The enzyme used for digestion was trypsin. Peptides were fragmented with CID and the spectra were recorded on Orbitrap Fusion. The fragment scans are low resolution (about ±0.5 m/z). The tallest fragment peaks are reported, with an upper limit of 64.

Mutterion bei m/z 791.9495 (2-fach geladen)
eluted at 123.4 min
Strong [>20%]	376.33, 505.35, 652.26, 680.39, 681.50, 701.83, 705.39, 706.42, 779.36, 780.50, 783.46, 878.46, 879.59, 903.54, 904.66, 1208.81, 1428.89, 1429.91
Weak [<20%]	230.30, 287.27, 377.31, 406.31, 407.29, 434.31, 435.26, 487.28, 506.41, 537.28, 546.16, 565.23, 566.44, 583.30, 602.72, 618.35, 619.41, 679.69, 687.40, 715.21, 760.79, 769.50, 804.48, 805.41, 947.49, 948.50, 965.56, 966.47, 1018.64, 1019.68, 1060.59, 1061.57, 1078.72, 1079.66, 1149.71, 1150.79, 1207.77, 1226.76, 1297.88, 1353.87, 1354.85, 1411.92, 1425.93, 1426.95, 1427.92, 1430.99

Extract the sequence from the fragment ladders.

Precursor: m/z 791.9495; charge: 2+; neutral mass: 1581.884 Da.

y series, reading in from the C-terminus, initial value water plus a proton (19.018):
y1 376.33: +357.31 = K(+229.16)
y2 505.35: +129.02 = E
y3 618.35: +113.00 = L/I
y4 705.39: +87.04 = S
y5 804.48: +99.09 = V
y6 903.54: +99.06 = V
y7 1018.64: +115.10 = D
y8 1149.71: +131.07 = M
Between the last y ion and the whole peptide (MH+): 433.18 = tentatively F + G, or G + M(+15.99), after taking off the terminal +229.16, order unknown

b series | from N-terminus | start H+ (1.007):
b1 287.27: +286.26 = G with the terminal +229.16
b2 434.31: +147.04 = F
b3 565.23: +130.92 = M
b4 680.39: +115.16 = D
b5 779.36: +98.97 = V
b6 878.46: +99.10 = V
b7 965.56: +87.10 = S
b8 1078.72: +113.16 = L/I
b9 1207.77: +129.05 = E
Difference between MH+ less water and the last b ion: 357.11 = K(+229.16)

The peptide [TMT6plex]-GFMDVVSIEK[TMT6plex] is the match, with a theoretical mass of 1581.884 Da. The steps do not tell L from I, so the letters chosen there are not shown by the ladders.

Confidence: 99%
Fragment matches: 287.27 = b1, 376.33 = y1, 377.31 = y1 iso1, 406.31 = a2, 434.31 = b2, 435.26 = b2 iso1, 487.28 = y2-H2O, 505.35 = y2, 506.41 = y2 iso1, 537.28 = a3, 565.23 = b3, 618.35 = y3, 652.26 = a4, 680.39 = b4, 687.40 = y4-H2O, 705.39 = y4, 779.36 = b5, 804.48 = y5, 878.46 = b6, 903.54 = y6, 947.49 = b7-H2O, 948.50 = b7-NH3, 965.56 = b7, 1018.64 = y7, 1060.59 = b8-H2O, 1078.72 = b8, 1149.71 = y8, 1207.77 = b9